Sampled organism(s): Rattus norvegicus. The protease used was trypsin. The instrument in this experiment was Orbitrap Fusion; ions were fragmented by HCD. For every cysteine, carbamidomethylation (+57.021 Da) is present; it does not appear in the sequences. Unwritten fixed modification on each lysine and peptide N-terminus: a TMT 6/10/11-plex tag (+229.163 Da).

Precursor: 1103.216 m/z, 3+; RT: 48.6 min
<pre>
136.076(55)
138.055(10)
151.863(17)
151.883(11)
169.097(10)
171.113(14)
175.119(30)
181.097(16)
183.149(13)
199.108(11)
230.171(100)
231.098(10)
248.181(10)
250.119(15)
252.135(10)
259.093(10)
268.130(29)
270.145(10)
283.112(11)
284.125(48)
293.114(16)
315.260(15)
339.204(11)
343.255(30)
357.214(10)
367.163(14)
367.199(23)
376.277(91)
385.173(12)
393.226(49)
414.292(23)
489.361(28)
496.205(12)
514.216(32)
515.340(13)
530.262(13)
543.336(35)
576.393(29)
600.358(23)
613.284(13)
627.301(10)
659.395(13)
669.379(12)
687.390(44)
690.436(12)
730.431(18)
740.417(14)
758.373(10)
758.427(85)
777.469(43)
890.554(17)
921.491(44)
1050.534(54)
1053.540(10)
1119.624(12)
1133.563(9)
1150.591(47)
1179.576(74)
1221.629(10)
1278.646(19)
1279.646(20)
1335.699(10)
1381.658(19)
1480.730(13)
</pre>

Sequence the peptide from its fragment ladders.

The precursor m/z of 1103.216 at charge 3+ translates to a neutral mass of 3306.626 Da.

The y-ion series, read from the C-terminus, with a start of 19.018 (water plus a proton):
y1 376.277: +357.259 = K(+229.16)
y2 489.361: +113.084 = L/I
y3 576.393: +87.032 = S
y4 690.436: +114.043 = N
y5 777.469: +87.033 = S
y6 890.554: +113.085 = L/I
y8 1119.624: +229.070 = a mass that would fit D + N
y10 1335.699: +216.075 = a mass that would fit D + T, or E + S
Going from the last y ion to the whole peptide (MH+): 1971.93 = an unassigned stretch

b ions read from the N-terminal end; the starting point is a proton (1.007):
b1 343.255: +342.248 = L/I with the terminal +229.16
b2 414.292: +71.037 = A
b3 543.336: +129.044 = E
b4 600.358: +57.022 = G
b5 687.390: +87.032 = S
b6 758.427: +71.037 = A
b7 921.491: +163.064 = Y
b8 1050.534: +129.043 = E
b9 1179.576: +129.042 = E
b10 1278.646: +99.070 = V

Across the two ladders, b 1278.646 to the complement of y 1335.699: 694.30 = an unassigned stretch

Sequence with mass gaps: LAEGSAYEEV(694.30 Da)(216.075 Da)(229.070 Da)LSNSLK. I and L are not distinguished.

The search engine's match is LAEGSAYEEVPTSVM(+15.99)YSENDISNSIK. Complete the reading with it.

The gap of 694.30 is PTSVM(+15.99)Y, calculated 694.300.
The gap of 216.075 is SE, calculated 216.075.
The gap of 229.070 is ND, calculated 229.070.
Whole peptide: calculated 3306.622 Da, measured 3306.626.

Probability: 99%
Annotation:
mz,ion
230.17,tag ion
376.28,y1
758.43,b6
1179.58,b9
136.08,imm(Y)
1050.53,b8
921.49,b7
687.39,b5
777.47,y5
543.34,b3
343.26,b1
576.39,y3
489.36,y2
414.29,b2
600.36,b4
1279.65,b10 isotope
1278.65,b10
730.43,a6
890.55,y6
293.11,int YE
181.10,int PT-H2O
315.26,a1
171.11,int PT-CO
740.42,b6-H2O
659.40,a5
515.34,a3
690.44,y4
1119.62,y8
669.38,b5-H2O
199.11,int PT
1335.70,y10
231.10,int EE-CO
259.09,int EE